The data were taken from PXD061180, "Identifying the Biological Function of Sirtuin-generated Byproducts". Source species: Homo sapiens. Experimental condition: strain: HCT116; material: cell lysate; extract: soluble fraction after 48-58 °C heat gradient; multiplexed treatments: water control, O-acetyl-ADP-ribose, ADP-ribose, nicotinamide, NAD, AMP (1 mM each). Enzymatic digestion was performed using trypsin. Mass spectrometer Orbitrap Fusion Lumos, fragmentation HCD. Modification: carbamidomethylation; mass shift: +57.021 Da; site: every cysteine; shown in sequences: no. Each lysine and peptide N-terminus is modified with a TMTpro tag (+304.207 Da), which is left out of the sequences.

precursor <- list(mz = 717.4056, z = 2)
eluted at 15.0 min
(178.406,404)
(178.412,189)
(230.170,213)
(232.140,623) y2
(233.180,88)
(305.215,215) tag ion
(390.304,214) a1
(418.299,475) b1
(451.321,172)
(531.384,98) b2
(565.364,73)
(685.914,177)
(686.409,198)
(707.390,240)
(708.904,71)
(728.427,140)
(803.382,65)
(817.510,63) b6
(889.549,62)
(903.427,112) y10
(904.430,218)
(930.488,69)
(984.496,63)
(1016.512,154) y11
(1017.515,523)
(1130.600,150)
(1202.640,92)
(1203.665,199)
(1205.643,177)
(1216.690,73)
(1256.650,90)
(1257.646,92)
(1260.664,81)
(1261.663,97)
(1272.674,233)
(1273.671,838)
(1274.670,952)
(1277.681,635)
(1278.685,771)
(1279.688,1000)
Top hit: IITGGAAAQDGR 0.90
Molecular formula: C54[13C]7H105N17[15N]2O20
Share of listed intensity explained: 19%
Cleavages seen: 4 of 11
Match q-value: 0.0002
Neutral mass: 1432.797 Da
Residues the ladder does not order: T3-A6, A7-D10, G11-R12